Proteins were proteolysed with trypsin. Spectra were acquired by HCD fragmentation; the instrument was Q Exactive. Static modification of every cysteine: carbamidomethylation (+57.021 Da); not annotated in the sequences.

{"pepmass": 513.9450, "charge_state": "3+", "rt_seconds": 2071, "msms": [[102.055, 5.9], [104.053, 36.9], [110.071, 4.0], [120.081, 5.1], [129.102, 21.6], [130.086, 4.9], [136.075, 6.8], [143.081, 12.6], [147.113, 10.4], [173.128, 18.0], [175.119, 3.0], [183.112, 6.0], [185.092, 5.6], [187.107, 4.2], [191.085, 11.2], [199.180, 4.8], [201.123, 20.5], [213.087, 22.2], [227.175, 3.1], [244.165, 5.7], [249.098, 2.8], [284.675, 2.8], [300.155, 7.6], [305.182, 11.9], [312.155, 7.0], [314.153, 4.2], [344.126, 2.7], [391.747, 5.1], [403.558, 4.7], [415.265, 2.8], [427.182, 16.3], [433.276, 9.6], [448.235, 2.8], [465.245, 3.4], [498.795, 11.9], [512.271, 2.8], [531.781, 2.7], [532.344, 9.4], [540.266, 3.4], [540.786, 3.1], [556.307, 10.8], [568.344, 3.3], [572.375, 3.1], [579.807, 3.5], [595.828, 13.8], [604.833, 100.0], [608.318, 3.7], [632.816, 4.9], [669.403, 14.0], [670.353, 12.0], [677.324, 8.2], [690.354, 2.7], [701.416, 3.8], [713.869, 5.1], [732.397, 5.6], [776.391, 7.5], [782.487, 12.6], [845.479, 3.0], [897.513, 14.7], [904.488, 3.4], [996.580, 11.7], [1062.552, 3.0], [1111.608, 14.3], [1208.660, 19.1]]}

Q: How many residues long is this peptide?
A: 14 residues long.

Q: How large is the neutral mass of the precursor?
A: With 1.00728 as the proton mass, (m/z − 1.00728) × 3 = 1538.813 Da.

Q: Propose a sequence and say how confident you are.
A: ISMPDVDLHVKGTK
Conf.: high

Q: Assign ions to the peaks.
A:
ion	m/z
y11^2+	604.833
imm(M)	104.053
int. PD	213.087
y1-H2O	129.102
b2	201.123
y11	1208.660
a2	173.128
int. PDVD	427.182
y8	897.513
y10	1111.608
y6	669.403
y11-H2O^2+	595.828
y7	782.487
y12^2+	670.353
y3	305.182
y9^2+	498.795
y9	996.580
y10^2+	556.307
y1	147.113
y4	433.276
y5	532.344
int. PDVDLH	677.324
int. PDV	312.155
b2-H2O	183.112
int. PD-CO	185.092
y13^2+	713.869
y7^2+	391.747
y1-NH3	130.086
y11^3+	403.558
b3-H2O	314.153
imm(H)	110.071
int. PDVDL	540.266
int. VDLH	465.245
y4-H2O	415.265
int. MPD	344.126